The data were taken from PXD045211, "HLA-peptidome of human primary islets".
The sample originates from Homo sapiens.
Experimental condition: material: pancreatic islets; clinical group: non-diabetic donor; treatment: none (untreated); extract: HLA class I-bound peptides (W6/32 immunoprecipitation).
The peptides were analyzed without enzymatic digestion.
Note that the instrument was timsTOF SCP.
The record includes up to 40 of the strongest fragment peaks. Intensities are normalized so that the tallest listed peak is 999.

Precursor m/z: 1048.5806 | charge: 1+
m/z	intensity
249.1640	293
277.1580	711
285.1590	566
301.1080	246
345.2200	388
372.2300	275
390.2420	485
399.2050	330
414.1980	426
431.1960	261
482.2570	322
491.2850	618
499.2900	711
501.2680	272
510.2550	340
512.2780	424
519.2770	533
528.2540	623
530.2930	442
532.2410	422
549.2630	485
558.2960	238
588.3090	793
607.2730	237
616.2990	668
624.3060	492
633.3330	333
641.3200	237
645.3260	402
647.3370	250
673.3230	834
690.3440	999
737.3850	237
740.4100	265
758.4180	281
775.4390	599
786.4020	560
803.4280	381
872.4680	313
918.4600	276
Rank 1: YLLENGLNL
ID confidence: confident, 99%
Precursor mass error: +12.6 ppm
Matched intensity: 53%
Protein match: Protein transport protein Sec24C (SEC24C, P53992)
Position in protein: 981-989
Taxon: Homo sapiens
Observed mass: 1047.573 Da
Order taken from the database: Y1-L2, N8-L9
Identified fragments:
- 530.29: y5
- 277.16: b2
- 390.24: b3
- 519.28: b4
- 633.33: b5
- 690.34: b6
- 803.43: b7
- 641.32: y6-H2O
- 501.27: b4-H2O
- 616.30: b5-NH3
- 673.32: b6-NH3
- 786.40: b7-NH3
- 249.16: a2
- 491.29: a4
- 775.44: a7
- 285.16: int NGL
- 399.21: int NGLN
- 414.20: int LENG